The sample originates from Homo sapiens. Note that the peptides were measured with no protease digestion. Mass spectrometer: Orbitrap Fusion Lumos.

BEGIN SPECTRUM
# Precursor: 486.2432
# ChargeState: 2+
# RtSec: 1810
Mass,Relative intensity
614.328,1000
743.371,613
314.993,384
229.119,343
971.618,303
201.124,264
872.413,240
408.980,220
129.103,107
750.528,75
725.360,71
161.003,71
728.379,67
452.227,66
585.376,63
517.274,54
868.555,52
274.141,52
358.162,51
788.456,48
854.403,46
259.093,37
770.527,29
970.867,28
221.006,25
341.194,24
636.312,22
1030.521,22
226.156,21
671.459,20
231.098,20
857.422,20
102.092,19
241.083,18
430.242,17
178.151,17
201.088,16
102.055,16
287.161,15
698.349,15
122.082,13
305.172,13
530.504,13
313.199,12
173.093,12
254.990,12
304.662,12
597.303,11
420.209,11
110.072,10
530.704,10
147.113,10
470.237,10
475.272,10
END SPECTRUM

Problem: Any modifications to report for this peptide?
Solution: No, there is none to report.

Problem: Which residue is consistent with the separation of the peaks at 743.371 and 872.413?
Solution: They sit 129.042 apart, and that matches glutamate (E) (residue mass 129.043).

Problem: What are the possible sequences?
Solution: VEEPSRPSA
Estimated confidence: secure
Competing matches: none found

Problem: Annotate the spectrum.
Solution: 102.055 = imm. E, 201.124 = a(2)+, 229.119 = b(2)+, 231.098 = int EE-CO, 241.083 = int EE-H2O, 259.093 = int EE, 274.141 = y(3)+, 341.194 = int PSR, 358.162 = b(3)+, 430.242 = y(4)+, 470.237 = int EPSR, 517.274 = y(5)+, 597.303 = y(6)-NH3+, 614.328 = y(6)+, 698.349 = b(6)+, 725.360 = y(7)-H2O+, 743.371 = y(7)+, 854.403 = y(8)-H2O+, 872.413 = y(8)+